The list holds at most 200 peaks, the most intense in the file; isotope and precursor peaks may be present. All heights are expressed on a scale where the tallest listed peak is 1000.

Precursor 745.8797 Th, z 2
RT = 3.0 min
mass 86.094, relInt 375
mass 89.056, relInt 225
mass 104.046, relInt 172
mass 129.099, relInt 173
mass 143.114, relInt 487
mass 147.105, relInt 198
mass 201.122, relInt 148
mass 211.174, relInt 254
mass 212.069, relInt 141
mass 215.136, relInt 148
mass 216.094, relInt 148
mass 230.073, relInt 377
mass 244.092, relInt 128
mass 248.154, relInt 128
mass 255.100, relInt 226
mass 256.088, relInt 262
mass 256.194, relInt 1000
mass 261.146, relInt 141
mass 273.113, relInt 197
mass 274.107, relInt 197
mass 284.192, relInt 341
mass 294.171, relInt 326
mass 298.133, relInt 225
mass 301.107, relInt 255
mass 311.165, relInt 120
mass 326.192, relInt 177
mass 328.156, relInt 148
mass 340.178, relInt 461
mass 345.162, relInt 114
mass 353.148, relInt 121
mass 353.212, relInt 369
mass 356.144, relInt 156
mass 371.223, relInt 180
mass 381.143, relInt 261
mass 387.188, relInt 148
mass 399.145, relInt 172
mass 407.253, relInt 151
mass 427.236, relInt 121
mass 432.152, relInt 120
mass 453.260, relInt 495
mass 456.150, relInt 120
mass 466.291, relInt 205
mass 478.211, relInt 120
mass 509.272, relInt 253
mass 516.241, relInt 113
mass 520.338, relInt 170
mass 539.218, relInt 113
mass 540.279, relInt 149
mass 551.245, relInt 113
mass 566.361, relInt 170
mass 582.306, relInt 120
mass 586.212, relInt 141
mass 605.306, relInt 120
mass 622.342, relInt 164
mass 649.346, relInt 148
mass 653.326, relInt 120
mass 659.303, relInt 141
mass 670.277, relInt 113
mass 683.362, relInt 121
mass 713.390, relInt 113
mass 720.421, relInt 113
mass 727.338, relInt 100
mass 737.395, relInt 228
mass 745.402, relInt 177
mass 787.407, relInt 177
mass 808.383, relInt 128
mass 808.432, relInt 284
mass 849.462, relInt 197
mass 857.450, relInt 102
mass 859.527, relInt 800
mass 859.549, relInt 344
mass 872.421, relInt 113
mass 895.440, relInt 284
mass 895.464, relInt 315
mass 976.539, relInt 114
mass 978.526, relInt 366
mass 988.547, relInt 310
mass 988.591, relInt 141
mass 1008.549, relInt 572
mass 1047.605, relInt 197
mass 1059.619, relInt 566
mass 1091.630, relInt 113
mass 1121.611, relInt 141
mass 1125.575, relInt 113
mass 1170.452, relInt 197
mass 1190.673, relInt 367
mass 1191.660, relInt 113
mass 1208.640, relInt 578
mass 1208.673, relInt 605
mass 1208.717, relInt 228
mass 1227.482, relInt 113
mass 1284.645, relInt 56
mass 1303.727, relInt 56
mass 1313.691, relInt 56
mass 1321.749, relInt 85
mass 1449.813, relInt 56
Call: GDGAMAEPLEILFK
Conf.: high
PTMs: none
Molecular formula: C67H107N15O21S
Monoisotopic mass: 1489.7487 Da
Backbone bonds with an ion: 8 of 13
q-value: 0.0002
Precursor neutral mass: 1489.745 Da
Residues whose order the peaks leave open: G1-G3, P8-E10, F13-K14
Peak annotations:
  86.094 imm L/I
  129.099 y1-H2O
  212.069 b3-H2O
  230.073 b3
  244.092 internal DGA
  273.113 a4
  294.171 y2
  298.133 internal AEP
  301.107 b4
  340.178 internal EPL
  407.253 y3
  432.152 b5
  453.260 internal PLEI
  520.338 y4
  622.342 y11-H2O++
  737.395 precursor-NH3++
  859.527 y7
  988.591 y8
  1059.619 y9
  1190.673 y10
  1191.660 y10 M+1

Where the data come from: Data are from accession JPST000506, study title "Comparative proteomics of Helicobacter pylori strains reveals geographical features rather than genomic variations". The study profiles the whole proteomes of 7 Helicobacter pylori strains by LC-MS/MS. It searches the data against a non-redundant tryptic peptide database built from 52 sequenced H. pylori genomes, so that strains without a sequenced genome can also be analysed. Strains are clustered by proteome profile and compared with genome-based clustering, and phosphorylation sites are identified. Enzyme: trypsin.